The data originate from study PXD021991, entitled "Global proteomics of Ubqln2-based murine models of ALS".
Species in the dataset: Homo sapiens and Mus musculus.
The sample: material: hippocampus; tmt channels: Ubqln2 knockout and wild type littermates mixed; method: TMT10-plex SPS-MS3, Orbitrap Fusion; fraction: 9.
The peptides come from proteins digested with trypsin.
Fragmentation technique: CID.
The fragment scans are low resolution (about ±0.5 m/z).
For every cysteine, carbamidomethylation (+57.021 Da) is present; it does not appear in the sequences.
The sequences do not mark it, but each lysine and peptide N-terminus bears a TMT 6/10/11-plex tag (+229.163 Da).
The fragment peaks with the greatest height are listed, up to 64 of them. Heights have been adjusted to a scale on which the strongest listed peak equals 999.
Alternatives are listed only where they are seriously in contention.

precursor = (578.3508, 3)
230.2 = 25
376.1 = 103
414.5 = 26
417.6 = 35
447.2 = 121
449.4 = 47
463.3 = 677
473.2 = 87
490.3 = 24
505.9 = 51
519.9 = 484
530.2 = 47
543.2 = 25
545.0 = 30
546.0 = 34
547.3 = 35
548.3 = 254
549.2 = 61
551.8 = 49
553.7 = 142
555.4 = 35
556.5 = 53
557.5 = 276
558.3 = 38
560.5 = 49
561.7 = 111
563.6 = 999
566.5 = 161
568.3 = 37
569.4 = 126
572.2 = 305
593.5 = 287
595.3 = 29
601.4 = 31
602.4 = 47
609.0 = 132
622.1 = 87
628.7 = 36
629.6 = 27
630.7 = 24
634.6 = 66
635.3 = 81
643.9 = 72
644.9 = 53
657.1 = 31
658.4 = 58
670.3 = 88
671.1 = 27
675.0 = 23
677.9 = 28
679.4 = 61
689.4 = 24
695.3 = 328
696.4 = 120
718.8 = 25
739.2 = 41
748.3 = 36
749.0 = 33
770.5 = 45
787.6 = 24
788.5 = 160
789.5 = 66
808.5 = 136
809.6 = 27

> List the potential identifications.
  TSLASVHLFTAK	very high, 99%

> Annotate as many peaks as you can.
376.1 = y1, 447.2 = y2, 463.3 = b7++, 473.2 = y6++, 519.9 = b8++, 548.3 = y3, 549.2 = y3 iso1, 557.5 = y8-H2O++, 566.5 = y8++, 572.2 = precursor-H2O+++, 593.5 = b9++, 602.4 = b4, 635.3 = b10-H2O++ or b10-NH3++, 643.9 = b10++, 658.4 = y10++, 670.3 = b11-H2O++, 689.4 = b5, 695.3 = y4, 696.4 = y4 iso1, 788.5 = b6, 789.5 = b6 iso1, 808.5 = y5, 809.6 = y5 iso1

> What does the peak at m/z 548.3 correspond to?
It is y3 at m/z 548.3: the last 3 residues (TAK), charge 1+.